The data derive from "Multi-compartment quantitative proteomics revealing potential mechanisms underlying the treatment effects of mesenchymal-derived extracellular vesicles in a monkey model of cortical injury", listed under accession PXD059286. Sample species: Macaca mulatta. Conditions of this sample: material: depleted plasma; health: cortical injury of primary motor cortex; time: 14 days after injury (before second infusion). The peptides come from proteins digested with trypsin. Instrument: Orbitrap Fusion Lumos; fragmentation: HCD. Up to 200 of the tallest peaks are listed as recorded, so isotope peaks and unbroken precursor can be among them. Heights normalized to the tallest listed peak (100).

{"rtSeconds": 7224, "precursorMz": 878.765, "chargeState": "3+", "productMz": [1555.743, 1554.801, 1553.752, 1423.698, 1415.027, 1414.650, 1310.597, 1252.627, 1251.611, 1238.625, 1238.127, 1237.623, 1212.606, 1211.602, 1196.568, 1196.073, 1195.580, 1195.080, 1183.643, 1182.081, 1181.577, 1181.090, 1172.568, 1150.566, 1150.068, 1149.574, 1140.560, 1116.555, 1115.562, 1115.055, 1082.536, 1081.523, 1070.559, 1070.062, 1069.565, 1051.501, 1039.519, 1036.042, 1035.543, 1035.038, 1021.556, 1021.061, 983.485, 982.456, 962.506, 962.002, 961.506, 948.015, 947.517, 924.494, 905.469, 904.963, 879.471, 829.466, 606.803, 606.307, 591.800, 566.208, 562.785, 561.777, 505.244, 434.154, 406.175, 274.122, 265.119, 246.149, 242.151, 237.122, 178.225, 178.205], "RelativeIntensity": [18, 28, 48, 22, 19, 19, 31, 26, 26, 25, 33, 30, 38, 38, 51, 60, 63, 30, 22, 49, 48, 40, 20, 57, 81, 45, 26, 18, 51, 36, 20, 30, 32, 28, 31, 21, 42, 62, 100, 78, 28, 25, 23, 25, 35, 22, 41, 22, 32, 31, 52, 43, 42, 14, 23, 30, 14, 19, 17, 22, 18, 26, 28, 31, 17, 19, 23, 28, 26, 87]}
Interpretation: IQGPRGLSDDTALNDVRLFC[+57.0215]C[+57.0215]LN
Estimated probability: 99%
Elemental formula: C110H180N34O37S2
Calculated monoisotopic mass: 2633.2690 Da
Cleavages seen: 14 of 22
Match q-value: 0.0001
Precursor neutral mass: 2633.273 Da
Order not fixed by the main ion series: I1-Q2, G3-D9, N14-D15
Peak assignments:
b19^2 13C 1035.543
b19^2 1035.038
b21^2 13C 1195.580
b19^2 13C2 1036.042
b21^2 13C2 1196.073
b17^2 13C 905.469
b21^2 13C3 1196.568
b20^2 13C 1115.562
b15 1553.752
b17^2 904.963
b10 1039.519
b18^2 961.506
b12 1211.602
b12 13C 1212.606
b20^2 1115.055
b18^2 13C2 962.506
internal-C[+57.0215]L 274.122
y10 1310.597
b9 924.494
y8 1081.523
b21^2 1195.080
b12^2 606.307
y3 406.175
b22^2 1251.611
b11 1140.560
internal-C[+57.0215]C[+57.0215]L 434.154
y7 982.456
b2 242.151
b11-H2O^2 561.777
b18^2 13C 962.002
y11 1423.698
y8 13C 1082.536
y4 566.208
y2 246.149